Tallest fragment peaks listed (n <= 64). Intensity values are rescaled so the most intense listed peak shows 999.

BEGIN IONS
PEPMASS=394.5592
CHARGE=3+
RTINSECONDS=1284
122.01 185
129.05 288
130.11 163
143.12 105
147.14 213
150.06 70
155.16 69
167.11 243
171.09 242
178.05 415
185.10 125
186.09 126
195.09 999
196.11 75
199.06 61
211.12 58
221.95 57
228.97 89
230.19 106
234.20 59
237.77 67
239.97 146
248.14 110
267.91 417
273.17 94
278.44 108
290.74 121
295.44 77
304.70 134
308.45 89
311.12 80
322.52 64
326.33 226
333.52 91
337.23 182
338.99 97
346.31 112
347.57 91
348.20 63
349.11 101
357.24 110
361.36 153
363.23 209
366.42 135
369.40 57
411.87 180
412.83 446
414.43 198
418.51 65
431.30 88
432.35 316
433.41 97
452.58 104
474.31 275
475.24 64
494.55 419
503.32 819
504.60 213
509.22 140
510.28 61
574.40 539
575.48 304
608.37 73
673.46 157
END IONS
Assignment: GHGEKVAAALTK
Match probability: 0.99
PTMs: none
Chemical formula: C51H88N16O16
Theoretical neutral mass: 1180.6564 Da
Precursor error: -0.5 ppm
Cleavages seen: 9 of 11
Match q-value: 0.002
Observed mass: 1180.656 Da
Ion assignments: 147.14 y1; 167.11 a2; 195.09 b2; 230.19 y2-H2O; 234.20 b3-H2O; 248.14 y2; 267.91 y8^3; 304.70 b6^2; 337.23 y7^2; 361.36 y3; 432.35 y4; 433.41 y4+i; 494.55 y10^2; 503.32 y5; 574.40 y6; 608.37 b6; 673.46 y7

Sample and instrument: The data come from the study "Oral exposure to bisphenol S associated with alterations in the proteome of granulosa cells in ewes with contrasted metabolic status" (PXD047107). Material from Ovis aries was analysed. Experimental condition: strain: Ile-de-France; material: granulosa cells from preovulatory follicles; fraction: gel band 4. Proteolysis was carried out with trypsin. What were the spectra measured on? LTQ Orbitrap Velos. The fragment scans are low resolution (about ±0.5 m/z).